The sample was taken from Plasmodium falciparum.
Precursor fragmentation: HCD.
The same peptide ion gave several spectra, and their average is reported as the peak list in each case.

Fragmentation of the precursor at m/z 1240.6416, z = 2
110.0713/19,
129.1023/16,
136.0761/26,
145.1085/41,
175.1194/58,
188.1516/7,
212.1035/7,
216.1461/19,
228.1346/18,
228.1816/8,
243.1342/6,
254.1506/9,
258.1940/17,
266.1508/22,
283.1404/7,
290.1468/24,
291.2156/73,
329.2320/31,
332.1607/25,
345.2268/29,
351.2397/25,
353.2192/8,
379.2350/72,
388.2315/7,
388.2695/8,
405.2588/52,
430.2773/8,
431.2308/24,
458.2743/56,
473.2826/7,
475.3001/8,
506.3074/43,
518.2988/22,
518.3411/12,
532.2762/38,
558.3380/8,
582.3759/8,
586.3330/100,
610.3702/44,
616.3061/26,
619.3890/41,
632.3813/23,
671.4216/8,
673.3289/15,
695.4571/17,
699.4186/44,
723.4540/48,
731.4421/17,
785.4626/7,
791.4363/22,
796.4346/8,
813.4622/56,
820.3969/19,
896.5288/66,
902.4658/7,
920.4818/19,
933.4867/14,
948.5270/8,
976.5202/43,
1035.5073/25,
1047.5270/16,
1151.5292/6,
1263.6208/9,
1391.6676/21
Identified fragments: y1 = 291.2156, y2 = 405.2588, y3 = 506.3074, y4 = 619.3890, y6 = 791.4363, y7 = 920.4818, y8 = 1035.5073, y10 = 1263.6208, y12 = 1391.6676, b1 = 216.1461, b2 = 329.2320, b3 = 458.2743, b4 = 586.3330, b5 = 699.4186, b6 = 813.4622, b7 = 976.5202, y2-NH3 = 388.2315, y7-H2O = 902.4658, b6-NH3 = 796.4346, a1 = 188.1516, a3 = 430.2773, a4 = 558.3380, a5 = 671.4216, a6 = 785.4626, a7 = 948.5270, internal LN = 228.1346, internal LE = 243.1342, Y immonium = 136.0761, whole tag = 145.1085
Matches:
- [iTRAQ4plex]-ALEQLNYLGALDDEGDLTNK[iTRAQ4plex] 99%
Molecular formula: C102[13C]6H174N26[15N]2O38
Backbone bonds with an ion: 16 of 19